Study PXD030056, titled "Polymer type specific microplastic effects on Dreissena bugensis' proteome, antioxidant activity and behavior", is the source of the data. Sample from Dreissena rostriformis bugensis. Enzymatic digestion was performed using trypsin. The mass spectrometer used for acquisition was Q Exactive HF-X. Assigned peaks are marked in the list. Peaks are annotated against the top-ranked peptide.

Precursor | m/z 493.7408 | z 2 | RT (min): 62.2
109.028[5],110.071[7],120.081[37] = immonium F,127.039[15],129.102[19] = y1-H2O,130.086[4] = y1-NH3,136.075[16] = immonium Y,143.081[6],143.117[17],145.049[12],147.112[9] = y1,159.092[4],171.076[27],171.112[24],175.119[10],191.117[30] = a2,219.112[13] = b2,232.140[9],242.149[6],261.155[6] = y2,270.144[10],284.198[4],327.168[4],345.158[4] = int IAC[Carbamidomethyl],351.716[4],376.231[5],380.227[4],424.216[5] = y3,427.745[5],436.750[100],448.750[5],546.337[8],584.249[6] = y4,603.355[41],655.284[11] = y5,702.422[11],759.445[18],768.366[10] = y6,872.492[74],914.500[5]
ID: AFIAC[Carbamidomethyl]YNK
Estimated confidence: highly likely
Also possible: none
Theoretical neutral mass: 985.4691 Da | Explained intensity: 28% | Protein match: Phytanoyl-CoA dioxygenase family protein (DPMN_108274, A0A9D4K8T4) | Protein positions: 224-231 | Observed mass: 985.467 Da | Residues whose order the peaks leave open: A1-F2